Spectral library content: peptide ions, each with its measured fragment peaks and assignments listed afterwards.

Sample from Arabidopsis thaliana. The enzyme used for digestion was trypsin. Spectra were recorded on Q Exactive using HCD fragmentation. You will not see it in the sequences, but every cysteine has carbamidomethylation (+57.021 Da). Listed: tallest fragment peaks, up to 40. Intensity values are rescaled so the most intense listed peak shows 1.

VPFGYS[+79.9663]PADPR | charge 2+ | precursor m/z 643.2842
* 136.08 <0.013> (imm. Y)
* 169.13 <0.047> (a2)
* 173.13 <0.018>
* 175.12 <0.037> (y1)
* 197.13 <0.045> (b2)
* 217.13 <0.013> (int(PF-CO))
* 226.25 <0.054>
* 245.13 <0.011> (int(PF))
* 254.16 <0.011> (y2-H2O)
* 255.15 <0.019> (y2-NH3)
* 272.17 <1.000> (y2)
* 401.22 <0.013> (b4)
* 516.21 <0.012>
* 534.23 <0.019>
* 536.29 <0.014> (a5)
* 544.76 <0.020> (y10-H3PO4++)
* 555.29 <0.040> (y5)
* 564.28 <0.015> (b5)
* 573.23 <0.011>
* 579.29 <0.018>
* 593.75 <0.060> (y10++)
* 594.24 <0.026>
* 594.30 <0.031>
* 594.80 <0.018>
* 633.30 <0.038> (b6-H3PO4)
* 645.39 <0.011>
* 720.30 <0.014>
* 731.28 <0.011> (b6)
* 817.35 <0.071>
* 844.39 <0.022> (y8-H3PO4)
* 915.33 <0.068>
* 916.42 <0.129> (b9-H3PO4)
* 934.43 <0.014>
* 942.37 <0.024> (y8)
* 991.46 <0.033> (y9-H3PO4)
* 1014.40 <0.310> (b9)
* 1089.44 <0.024> (y9)
How sure: 0.99

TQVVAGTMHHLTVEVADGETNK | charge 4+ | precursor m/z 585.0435
* 171.11 <0.088> (int(VA))
* 171.15 <0.109> (int(VV-CO))
* 187.07 <0.153> (int(AD))
* 195.08 <0.105>
* 199.14 <0.096> (int(VV))
* 226.24 <0.486>
* 226.26 <0.111>
* 229.12 <0.109> (int(VE))
* 230.11 <0.788> (b2)
* 329.18 <0.348> (b3)
* 332.15 <0.096> (y6++)
* 362.20 <0.168> (y3)
* 476.55 <0.109>
* 502.26 <0.409> (b14+++)
* 546.59 <0.164>
* 548.27 <0.544> (y5)
* 581.29 <0.097>
* 581.74 <0.164>
* 581.94 <0.191>
* 588.80 <0.112>
* 624.83 <0.089>
* 629.82 <0.183> (b12-H2O++)
* 638.33 <0.236> (y12++)
* 638.83 <0.239> (b12++)
* 663.29 <0.935> (y6)
* 679.36 <0.143> (b13-H2O++)
* 688.36 <0.209> (b13++)
* 703.69 <0.127>
* 716.32 <0.090> (y7-H2O)
* 734.33 <0.968> (y7)
* 752.88 <1.000> (b14++)
* 802.42 <0.262> (b15++)
* 833.40 <0.247> (y8)
* 837.94 <0.095> (b16++)
* 955.46 <0.107> (y18++)
* 962.44 <0.107> (y9)
* 1006.48 <0.090>
* 1077.52 <0.130>
* 1176.59 <0.144>
* 1275.66 <0.093>
How sure: 0.99

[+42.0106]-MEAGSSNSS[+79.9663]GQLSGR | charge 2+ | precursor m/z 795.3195
* 152.06 <0.648>
* 174.06 <0.473> (b1)
* 175.12 <0.251> (y1)
* 226.24 <0.136>
* 226.25 <0.788>
* 228.13 <0.374>
* 232.14 <0.472> (y2)
* 244.17 <0.270>
* 258.11 <0.170> (int(EAG))
* 299.17 <0.274> (int(GQL))
* 303.10 <1.000> (b2)
* 312.05 <0.431>
* 319.17 <0.938> (y3)
* 330.06 <0.394>
* 374.14 <0.646> (b3)
* 431.16 <0.511> (b4)
* 432.26 <0.508> (y4)
* 518.19 <0.189> (b5)
* 617.34 <0.200> (y6)
* 644.27 <0.353> (y13++)
* 708.79 <0.195> (y14++)
* 737.32 <0.143>
* 746.85 <0.159>
* 747.36 <0.198>
* 755.38 <0.331>
* 773.39 <0.357> (y8-H3PO4)
* 784.34 <0.135> (y7)
* 786.32 <0.149>
* 847.38 <0.149>
* 871.37 <0.163> (y8)
* 887.44 <0.186> (y9-H3PO4)
* 974.47 <0.177> (y10-H3PO4)
* 985.42 <0.192> (y9)
* 1048.46 <0.147>
* 1072.44 <0.332> (y10)
* 1118.52 <0.325> (y12-H3PO4)
* 1159.48 <0.310> (y11)
* 1177.50 <0.232>
* 1216.49 <0.422> (y12)
* 1361.62 <0.206>
How sure: 0.95
Other contenders: [+42.0106]-MEAGSSNS[+79.9663]SGQLSGR - 0.05